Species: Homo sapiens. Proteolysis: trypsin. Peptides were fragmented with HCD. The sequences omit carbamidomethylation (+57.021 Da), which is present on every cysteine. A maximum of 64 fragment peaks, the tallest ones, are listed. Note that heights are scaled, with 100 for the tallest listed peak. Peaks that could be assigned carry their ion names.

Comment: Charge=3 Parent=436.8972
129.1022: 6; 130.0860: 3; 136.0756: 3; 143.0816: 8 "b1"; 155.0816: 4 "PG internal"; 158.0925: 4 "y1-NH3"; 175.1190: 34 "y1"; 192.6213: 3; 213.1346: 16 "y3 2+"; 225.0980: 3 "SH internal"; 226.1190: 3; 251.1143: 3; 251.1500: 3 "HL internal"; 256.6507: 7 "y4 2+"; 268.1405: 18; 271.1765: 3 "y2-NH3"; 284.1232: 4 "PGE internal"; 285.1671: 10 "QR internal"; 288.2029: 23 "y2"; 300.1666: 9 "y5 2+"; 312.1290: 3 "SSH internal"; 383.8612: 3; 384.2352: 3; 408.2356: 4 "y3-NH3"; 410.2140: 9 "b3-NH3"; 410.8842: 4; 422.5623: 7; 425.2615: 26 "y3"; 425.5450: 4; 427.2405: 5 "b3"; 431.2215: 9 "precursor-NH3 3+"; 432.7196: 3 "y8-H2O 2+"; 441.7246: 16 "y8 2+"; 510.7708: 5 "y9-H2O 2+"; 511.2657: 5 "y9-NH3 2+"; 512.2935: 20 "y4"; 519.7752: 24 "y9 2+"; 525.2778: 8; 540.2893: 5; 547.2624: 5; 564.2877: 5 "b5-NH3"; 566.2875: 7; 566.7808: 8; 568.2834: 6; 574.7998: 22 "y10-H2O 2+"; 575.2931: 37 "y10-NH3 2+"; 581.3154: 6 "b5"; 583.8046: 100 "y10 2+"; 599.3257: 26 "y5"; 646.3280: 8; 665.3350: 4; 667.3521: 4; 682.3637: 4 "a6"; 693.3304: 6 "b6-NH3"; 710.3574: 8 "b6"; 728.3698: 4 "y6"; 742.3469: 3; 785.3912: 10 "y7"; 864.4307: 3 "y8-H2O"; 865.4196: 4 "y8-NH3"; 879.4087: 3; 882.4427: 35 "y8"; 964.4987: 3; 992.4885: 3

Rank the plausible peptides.
(carb)-VQRPGESSHLR - firm, 99%

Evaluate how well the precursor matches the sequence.
m/z (calc) = 436.8971; error = +0.2 ppm.

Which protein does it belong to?
Myotubularin-related protein 5 (SBF1, O95248), residues 490 to 500.

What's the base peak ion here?
mz=583.8046; ion=y10 2+; description=the last 10 residues (QRPGESSHLR), charge 2+